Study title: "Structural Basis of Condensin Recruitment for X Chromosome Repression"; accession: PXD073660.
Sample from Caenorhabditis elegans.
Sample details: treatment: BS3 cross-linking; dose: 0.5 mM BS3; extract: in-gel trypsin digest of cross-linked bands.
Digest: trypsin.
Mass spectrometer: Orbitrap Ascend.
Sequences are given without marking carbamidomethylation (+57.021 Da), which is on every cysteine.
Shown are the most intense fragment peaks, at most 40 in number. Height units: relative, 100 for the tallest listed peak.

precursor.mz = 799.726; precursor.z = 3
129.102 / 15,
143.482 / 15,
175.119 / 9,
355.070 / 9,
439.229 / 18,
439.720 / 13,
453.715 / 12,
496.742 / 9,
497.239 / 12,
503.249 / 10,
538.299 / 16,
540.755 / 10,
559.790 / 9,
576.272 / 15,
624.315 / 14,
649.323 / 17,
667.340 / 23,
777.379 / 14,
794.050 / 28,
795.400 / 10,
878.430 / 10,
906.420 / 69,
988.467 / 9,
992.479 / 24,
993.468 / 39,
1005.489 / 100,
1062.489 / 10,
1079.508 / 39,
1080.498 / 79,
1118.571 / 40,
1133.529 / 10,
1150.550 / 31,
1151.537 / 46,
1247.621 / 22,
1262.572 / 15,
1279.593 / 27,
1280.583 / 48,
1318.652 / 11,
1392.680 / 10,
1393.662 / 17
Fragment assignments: none made
Top candidate: unknown